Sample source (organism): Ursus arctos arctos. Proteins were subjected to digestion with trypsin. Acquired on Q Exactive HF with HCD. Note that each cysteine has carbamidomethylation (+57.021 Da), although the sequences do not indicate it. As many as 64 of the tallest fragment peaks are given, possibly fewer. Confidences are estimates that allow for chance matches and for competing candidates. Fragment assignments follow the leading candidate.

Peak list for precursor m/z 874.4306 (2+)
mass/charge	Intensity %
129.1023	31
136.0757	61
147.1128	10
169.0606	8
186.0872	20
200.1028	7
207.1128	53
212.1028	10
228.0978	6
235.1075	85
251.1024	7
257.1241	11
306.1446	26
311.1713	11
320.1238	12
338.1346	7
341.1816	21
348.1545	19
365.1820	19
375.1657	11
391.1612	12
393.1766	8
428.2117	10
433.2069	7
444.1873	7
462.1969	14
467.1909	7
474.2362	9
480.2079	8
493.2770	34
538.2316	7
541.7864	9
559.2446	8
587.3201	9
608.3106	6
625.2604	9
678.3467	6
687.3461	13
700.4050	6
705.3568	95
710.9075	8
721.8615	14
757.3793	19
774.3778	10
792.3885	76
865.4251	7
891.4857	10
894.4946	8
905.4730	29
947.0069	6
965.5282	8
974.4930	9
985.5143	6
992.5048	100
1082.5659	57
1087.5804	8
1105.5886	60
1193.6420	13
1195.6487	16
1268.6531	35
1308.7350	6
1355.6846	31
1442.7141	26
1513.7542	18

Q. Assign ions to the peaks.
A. {"147.11": "y1 +K", "365.18": "y2 +W(diox)", "493.28": "y3 +K", "705.36": "y5 +PD", "792.39": "y6 +S", "905.47": "y7 +L", "992.50": "y8 +S", "1105.59": "y9 +L", "1268.65": "y10 +Y", "1355.68": "y11 +S", "678.35": "y11++", "1442.71": "y12 +S", "721.86": "y12++", "1513.75": "y13 +A", "757.38": "y13++", "235.11": "b2 +YA", "306.14": "b3 +A", "393.18": "b4 +S", "480.21": "b5 +S", "129.10": "y1-H2O", "348.15": "y2-NH3", "687.35": "y5-H2O", "774.38": "y6-H2O", "974.49": "y8-H2O", "1087.58": "y9-H2O", "375.17": "b4-H2O", "462.20": "b5-H2O", "625.26": "b6-H2O", "207.11": "a2", "865.43": "parent-H2O++", "251.10": "internal SY", "320.12": "internal SSY-H2O", "338.13": "internal SSY", "341.18": "internal PDK", "428.21": "internal SPDK", "136.08": "Imm-Y"}

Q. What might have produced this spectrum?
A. {"YAASSYLSLSPDKW(diox)K": "high, 90%"}

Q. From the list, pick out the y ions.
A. y1, y2, y3, y5, y6, y7, y8, y9, y10, y11, y12 and y13.

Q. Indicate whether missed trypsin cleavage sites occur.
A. 1: after K13.